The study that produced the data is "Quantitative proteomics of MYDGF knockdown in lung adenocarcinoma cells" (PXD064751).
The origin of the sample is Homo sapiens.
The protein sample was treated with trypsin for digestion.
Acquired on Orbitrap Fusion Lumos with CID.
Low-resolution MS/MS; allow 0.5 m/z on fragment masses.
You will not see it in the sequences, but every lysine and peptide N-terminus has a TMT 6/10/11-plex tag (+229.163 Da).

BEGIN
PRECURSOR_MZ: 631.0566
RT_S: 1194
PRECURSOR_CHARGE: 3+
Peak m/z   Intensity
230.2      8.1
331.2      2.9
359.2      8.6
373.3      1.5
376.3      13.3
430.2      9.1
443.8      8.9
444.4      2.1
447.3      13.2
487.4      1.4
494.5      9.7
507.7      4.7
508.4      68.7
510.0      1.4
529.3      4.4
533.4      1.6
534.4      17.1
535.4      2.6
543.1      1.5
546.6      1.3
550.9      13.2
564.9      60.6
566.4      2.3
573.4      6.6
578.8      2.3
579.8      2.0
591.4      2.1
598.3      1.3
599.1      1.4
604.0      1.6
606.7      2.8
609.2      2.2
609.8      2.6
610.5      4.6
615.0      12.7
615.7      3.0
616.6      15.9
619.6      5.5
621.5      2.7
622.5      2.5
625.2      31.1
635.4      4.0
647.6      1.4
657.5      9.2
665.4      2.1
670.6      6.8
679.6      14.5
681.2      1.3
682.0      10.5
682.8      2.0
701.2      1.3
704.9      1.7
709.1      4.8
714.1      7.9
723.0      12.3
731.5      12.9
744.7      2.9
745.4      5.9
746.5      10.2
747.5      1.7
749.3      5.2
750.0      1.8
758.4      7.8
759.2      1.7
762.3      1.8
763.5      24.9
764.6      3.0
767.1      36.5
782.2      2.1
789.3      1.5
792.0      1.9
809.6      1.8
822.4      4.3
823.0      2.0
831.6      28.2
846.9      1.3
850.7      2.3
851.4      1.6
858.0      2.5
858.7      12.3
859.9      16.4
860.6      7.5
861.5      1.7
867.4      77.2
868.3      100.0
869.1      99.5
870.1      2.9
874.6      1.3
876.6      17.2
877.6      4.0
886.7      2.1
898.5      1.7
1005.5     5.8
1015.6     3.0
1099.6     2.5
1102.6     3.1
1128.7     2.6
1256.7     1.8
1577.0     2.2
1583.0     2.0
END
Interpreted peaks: 376.3 y1, 447.3 y2, 534.4 y3, 635.4 y4, 763.5 y5, 876.6 y6, 1005.5 y7, 682.0 y8²⁺, 731.5 y9²⁺, 767.1 y10²⁺, 359.2 b1, 430.2 b2, 529.3 b3, 886.7 b4, 443.8 b4²⁺, 1015.6 b5, 508.4 b5²⁺, 1128.7 b6, 564.9 b6²⁺, 679.6 b8²⁺, 745.4 y5-H2O, 746.5 y5-NH3, 494.5 y7-H2O²⁺, 670.6 b8-H2O²⁺, 714.1 b9-H2O²⁺, 331.2 a1, 625.2 p-H2O³⁺, 535.4 y3 isotope, 747.5 y5-NH3 isotope, 764.6 y5 isotope, 877.6 y6 isotope
Assignment: EAVKEIQTSAK
Confidence in the match: 99%
Modified residues: only the fixed ones | Monoisotopic mass: 1890.1395 Da | Bonds covered: 10 of 10 | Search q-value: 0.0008 | Order taken from the database: none